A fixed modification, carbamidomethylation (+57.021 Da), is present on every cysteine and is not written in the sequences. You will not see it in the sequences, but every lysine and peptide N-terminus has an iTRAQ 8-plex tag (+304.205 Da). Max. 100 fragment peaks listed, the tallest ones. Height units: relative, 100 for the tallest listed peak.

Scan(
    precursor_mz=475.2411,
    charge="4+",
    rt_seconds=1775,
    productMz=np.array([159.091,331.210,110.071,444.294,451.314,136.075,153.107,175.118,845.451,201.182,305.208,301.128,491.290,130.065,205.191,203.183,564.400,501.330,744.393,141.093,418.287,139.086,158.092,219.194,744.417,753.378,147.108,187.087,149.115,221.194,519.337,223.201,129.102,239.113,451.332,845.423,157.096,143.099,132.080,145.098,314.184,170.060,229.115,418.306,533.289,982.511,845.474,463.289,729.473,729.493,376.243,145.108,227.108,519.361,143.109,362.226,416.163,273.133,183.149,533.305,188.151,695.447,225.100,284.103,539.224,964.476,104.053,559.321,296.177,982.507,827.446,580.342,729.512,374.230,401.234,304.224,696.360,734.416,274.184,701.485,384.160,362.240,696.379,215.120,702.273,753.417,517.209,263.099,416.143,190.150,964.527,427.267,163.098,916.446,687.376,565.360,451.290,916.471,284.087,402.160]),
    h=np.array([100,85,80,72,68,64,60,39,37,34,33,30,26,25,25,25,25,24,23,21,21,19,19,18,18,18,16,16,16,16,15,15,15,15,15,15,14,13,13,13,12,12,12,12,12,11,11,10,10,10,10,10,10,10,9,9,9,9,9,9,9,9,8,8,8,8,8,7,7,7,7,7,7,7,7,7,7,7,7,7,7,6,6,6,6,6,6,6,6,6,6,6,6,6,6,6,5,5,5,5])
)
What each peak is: 175.118 y1, 274.184 y2, 331.210 y3, 444.294 y4, 559.321 y5, 687.376 y6, 744.393 y7, 845.451 y8, 982.507 y9, 491.290 b1, 753.378 b3, 916.446 b4, 158.092 y1-17, 314.184 y3-17, 427.267 y4-17, 827.446 y8-18, 463.289 a1, 402.160 int. TGQD, 110.071 Imm-H, 136.075 Imm-Y, 159.091 Imm-W
Best hit: WFDYHTGQDIGVR
Probability correct: 99%
Modifications: only the fixed ones; Formula: C80[13C]7H124N23[15N]O24; Precursor mass error: -3.8 ppm; Intensity explained: 38%; Backbone bonds with an ion: 11 of 12; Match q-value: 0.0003; Protein: P-type domain-containing protein (SI, A0ABI7WVT0); Protein's organism: Felis catus

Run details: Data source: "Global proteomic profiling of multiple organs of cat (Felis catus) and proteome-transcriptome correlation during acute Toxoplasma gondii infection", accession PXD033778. Material from Felis catus was analysed. Recorded for this sample: time: 7 days post-infection. Protein cleavage by trypsin. Acquired on TripleTOF 5600.